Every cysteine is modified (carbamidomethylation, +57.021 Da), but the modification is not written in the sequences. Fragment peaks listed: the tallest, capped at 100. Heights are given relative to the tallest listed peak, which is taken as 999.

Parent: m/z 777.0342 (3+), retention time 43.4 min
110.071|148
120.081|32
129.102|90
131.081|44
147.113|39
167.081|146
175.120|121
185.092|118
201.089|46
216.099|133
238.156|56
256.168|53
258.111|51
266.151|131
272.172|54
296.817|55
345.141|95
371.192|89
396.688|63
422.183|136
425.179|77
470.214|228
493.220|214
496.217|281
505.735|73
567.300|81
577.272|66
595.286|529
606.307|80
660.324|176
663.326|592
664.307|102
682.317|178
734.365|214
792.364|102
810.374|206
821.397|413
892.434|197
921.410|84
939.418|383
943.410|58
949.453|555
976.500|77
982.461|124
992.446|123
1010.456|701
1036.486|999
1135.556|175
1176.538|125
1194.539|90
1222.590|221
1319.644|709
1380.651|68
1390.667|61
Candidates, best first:
* HSEAAVSQEAPSVSGASAGLACSR 99%
Modifications: only the fixed ones
Formula: C93H153N31O37S
Precursor mass error: +1.9 ppm
Intensity explained: 92%
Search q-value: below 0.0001
Protein's organism: Toxoplasma gondii
Precursor neutral mass: 2328.081 Da
Matched peaks: 110.071: Imm-H, 167.081: internal-PS-H2O, 175.120: y(1)+, 185.092: internal-PS, 201.089: internal-EA, 216.099: internal-SQ, 258.111: internal-QE, 345.141: internal-SQE, 371.192: internal-EAAV, 396.688: b(8)-H2O++, 422.183: y(3)+, 425.179: b(4)+, 470.214: b(9)++, 493.220: y(4)+, 496.217: b(5)+, 505.735: b(10)++, 577.272: b(6)-H2O+, 595.286: b(6)+, 606.307: y(5)+, 660.324: y(14)++, 663.326: y(6)+, 664.307: b(7)-H2O+, 682.317: b(7)+, 734.365: y(7)+, 792.364: b(8)-H2O+, 810.374: b(8)+, 821.397: y(8)+, 892.434: y(9)+, 921.410: b(9)-H2O+, 939.418: b(9)+, 949.453: y(10)+, 982.461: a(10)+, 992.446: b(10)-H2O+, 1010.456: b(10)+, 1036.486: y(11)+, 1135.556: y(12)+, 1176.538: b(12)-H2O+, 1194.539: b(12)+, 1222.590: y(13)+, 1319.644: y(14)+, 1380.651: b(14)+, 1390.667: y(15)+

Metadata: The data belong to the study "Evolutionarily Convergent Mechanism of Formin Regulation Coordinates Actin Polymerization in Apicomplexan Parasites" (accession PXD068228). In terms of species, the sample is from Toxoplasma gondii ME49. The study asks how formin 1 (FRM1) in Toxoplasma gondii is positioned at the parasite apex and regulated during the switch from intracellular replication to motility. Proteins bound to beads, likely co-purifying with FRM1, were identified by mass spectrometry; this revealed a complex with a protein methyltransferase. The sample: strain: ME49; extract: in-gel tryptic digest. Peptides were generated by digestion with trypsin. MS instrument: Orbitrap Eclipse.